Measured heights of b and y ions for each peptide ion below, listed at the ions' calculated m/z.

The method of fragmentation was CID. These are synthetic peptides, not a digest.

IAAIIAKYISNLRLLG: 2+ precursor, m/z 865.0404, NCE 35
256.166, int 60 "b3"
369.250, int 200 "b4"
458.309, int 70 "y4"
482.334, int 70 "b5"
553.371, int 90 "b6"
571.393, int 70 "y5"
588.859, int 60 "y10(2+)"
624.377, int 30 "y11(2+)"
681.466, int 130 "b7"
685.436, int 140 "y6"
714.440, int 150 "b13(2+)"
737.461, int 70 "y13(2+)"
770.982, int 200 "b14(2+)"
772.468, int 490 "y7"
808.498, int 50 "y15(2+)"
827.524, int 330 "b15(2+)"
844.529, int 200 "b8"
885.552, int 380 "y8"
957.613, int 140 "b9"
1044.645, int 60 "b10"
1048.615, int 1000 "y9"
1158.688, int 30 "b11"
1176.710, int 450 "y10"
1247.747, int 480 "y11"
1271.772, int 20 "b12"
1360.831, int 210 "y12"

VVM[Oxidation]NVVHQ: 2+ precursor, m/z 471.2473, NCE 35
147.076, int 40 "y1"
199.144, int 220 "b2"
241.640, int 10 "y4(2+)"
284.135, int 360 "y2"
298.661, int 30 "y5(2+)"
346.180, int 200 "b3"
372.179, int 370 "y6(2+)"
383.204, int 590 "y3"
398.213, int 50 "b7(2+)"
421.713, int 360 "y7(2+)"
460.222, int 100 "b4"
482.272, int 60 "y4"
559.291, int 300 "b5"
596.315, int 380 "y5"
658.359, int 170 "b6"
743.350, int 1000 "y6"
795.418, int 130 "b7"
842.419, int 20 "y7"

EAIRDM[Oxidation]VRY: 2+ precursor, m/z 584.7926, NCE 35
470.272, int 222 "b4"
484.753, int 222 "y7(2+)"
494.256, int 556 "b8(2+)"
520.271, int 1000 "y8(2+)"

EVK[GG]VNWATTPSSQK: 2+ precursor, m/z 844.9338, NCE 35
275.171, int 20 "y2"
362.203, int 40 "y3"
374.695, int 10 "y7(2+)"
410.214, int 30 "y8(2+)"
449.235, int 30 "y4"
471.256, int 200 "b3"
503.254, int 40 "y9(2+)"
546.288, int 1000 "y5"
570.325, int 120 "b4"
620.820, int 20 "b10(2+)"
647.336, int 400 "y6"
664.336, int 20 "b11(2+)"
684.367, int 50 "b5"
707.852, int 20 "b12(2+)"
730.878, int 630 "y12(2+)"
748.384, int 370 "y7"
771.881, int 30 "b13(2+)"
780.412, int 180 "y13(2+)"
819.421, int 580 "y8"
870.447, int 110 "b6"
941.484, int 110 "b7"
1005.500, int 290 "y9"
1042.532, int 110 "b8"
1119.543, int 880 "y10"
1143.579, int 250 "b9"
1218.611, int 480 "y11"
1327.664, int 20 "b11"
1414.696, int 20 "b12"
1460.749, int 10 "y12"
1542.755, int 40 "b13"

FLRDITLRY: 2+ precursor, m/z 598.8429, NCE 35
261.160, int 77 "b2"
338.182, int 77 "y2"
417.261, int 308 "b3"
451.266, int 154 "y3"
468.767, int 154 "y7(2+)"
508.306, int 923 "b8(2+)"
525.309, int 77 "y8(2+)"
532.288, int 1000 "b4"
552.314, int 308 "y4"
645.372, int 154 "b5"
665.398, int 923 "y5"
746.420, int 308 "b6"
780.425, int 615 "y6"
859.504, int 461 "b7"

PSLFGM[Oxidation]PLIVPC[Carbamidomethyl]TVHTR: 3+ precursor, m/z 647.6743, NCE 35
276.167, int 36 "y2"
298.176, int 60 "b3"
387.190, int 36 "y6(2+)"
413.226, int 60 "y3"
435.716, int 1000 "y7(2+)"
445.245, int 48 "b4"
485.250, int 179 "y8(2+)"
502.266, int 48 "b5"
512.294, int 48 "y4"
541.792, int 36 "y9(2+)"
598.334, int 71 "y10(2+)"
613.342, int 131 "y5"
720.379, int 60 "y12(2+)"
746.354, int 36 "b7"
748.889, int 119 "y13(2+)"
773.372, int 71 "y6"
822.423, int 202 "y14(2+)"
833.428, int 48 "b15(2+)"
859.438, int 214 "b8"
870.425, int 976 "y7"
878.966, int 107 "y15(2+)"
883.952, int 36 "b16(2+)"
922.482, int 95 "y16(2+)"
969.493, int 155 "y8"
972.522, int 333 "b9"
1071.591, int 298 "b10"
1082.578, int 48 "y9"

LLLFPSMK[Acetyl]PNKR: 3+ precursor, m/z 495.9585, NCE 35
227.175, int 110 "b2"
340.259, int 30 "b3"
486.783, int 10 "b8(2+)"
487.328, int 30 "b4"
500.274, int 10 "y8(2+)"
514.310, int 10 "y4"
573.808, int 190 "y9(2+)"
630.350, int 1000 "y10(2+)"
686.892, int 30 "y11(2+)"

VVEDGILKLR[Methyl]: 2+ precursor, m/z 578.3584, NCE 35
189.135, int 80 "y1"
199.144, int 190 "b2"
302.219, int 190 "y2"
328.187, int 50 "b3"
357.255, int 280 "y6(2+)"
414.769, int 240 "y7(2+)"
430.314, int 260 "y3"
443.214, int 210 "b4"
479.290, int 1000 "y8(2+)"
484.295, int 20 "b9(2+)"
500.235, int 60 "b5"
528.824, int 510 "y9(2+)"
543.398, int 520 "y4"
613.319, int 70 "b6"
656.482, int 110 "y5"
713.503, int 700 "y6"
726.403, int 70 "b7"
828.530, int 410 "y7"
854.498, int 30 "b8"
957.573, int 800 "y8"
967.582, int 100 "b9"
1056.641, int 20 "y9"

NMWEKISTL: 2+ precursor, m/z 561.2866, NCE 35
233.150, int 50 "y2"
246.091, int 210 "b2"
320.182, int 40 "y3"
401.699, int 110 "b6(2+)"
432.170, int 300 "b3"
433.266, int 80 "y4"
438.745, int 100 "y7(2+)"
495.739, int 290 "b8(2+)"
504.265, int 80 "y8(2+)"
689.308, int 30 "b5"
690.403, int 390 "y6"
802.392, int 100 "b6"
876.483, int 1000 "y7"
889.424, int 110 "b7"
990.471, int 90 "b8"

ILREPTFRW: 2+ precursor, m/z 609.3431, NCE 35
205.097, int 150 "y1"
227.175, int 100 "b2"
361.198, int 50 "y2"
383.277, int 250 "b3"
496.259, int 250 "y7(2+)"
507.298, int 1000 "b8(2+)"
508.267, int 450 "y3"
512.319, int 500 "b4"
552.801, int 150 "y8(2+)"
706.367, int 800 "y5"
710.420, int 150 "b6"
835.410, int 350 "y6"
857.488, int 250 "b7"
1013.589, int 100 "b8"

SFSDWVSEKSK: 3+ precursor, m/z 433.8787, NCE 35
235.108, int 100 "b2"
339.195, int 20 "y6(2+)"
489.748, int 20 "y8(2+)"
533.746, int 1000 "b9(2+)"
578.314, int 40 "y5"
606.798, int 20 "y10(2+)"